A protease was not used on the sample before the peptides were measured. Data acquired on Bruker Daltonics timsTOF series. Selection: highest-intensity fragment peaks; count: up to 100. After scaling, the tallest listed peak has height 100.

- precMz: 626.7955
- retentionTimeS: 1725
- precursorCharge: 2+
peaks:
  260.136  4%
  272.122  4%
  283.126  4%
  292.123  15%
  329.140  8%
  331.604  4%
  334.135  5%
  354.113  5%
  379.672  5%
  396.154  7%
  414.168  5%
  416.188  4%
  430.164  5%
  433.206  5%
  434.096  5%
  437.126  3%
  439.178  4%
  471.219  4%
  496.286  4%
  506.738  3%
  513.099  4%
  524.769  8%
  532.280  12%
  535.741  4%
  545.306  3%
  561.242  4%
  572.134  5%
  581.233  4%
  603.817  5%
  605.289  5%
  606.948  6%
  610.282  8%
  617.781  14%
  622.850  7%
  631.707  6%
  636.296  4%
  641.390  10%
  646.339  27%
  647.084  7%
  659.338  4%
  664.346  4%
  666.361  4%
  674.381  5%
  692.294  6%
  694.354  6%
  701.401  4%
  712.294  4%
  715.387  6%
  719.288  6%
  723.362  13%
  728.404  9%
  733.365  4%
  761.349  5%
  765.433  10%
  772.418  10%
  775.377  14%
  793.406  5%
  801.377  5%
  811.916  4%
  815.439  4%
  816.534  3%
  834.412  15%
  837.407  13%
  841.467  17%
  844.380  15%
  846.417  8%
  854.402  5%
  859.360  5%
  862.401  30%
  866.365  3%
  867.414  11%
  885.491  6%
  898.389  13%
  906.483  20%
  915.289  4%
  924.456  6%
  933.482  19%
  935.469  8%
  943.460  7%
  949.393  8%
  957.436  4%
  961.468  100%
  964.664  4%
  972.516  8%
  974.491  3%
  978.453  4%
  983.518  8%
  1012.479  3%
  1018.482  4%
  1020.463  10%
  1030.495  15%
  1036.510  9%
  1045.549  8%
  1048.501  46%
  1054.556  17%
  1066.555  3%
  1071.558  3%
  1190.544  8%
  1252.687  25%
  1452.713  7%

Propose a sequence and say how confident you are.
REFVNESVSW
Estimated probability: 99%

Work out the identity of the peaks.
- y2, 292.123
- b6-NH3++, 379.672
- b3-NH3, 416.188
- b3, 433.206
- b9++, 524.769
- b4, 532.280
- parent-H2O++, 617.781
- b5, 646.339
- b6, 775.377
- a7, 834.412
- b7-H2O, 844.380
- b7, 862.401
- a8, 933.482
- b8-H2O, 943.460
- b8, 961.468
- b9-H2O, 1030.495
- b9, 1048.501

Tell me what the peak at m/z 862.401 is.
It is b7 at m/z 862.401: the first 7 residues (REFVNES), charge 1+.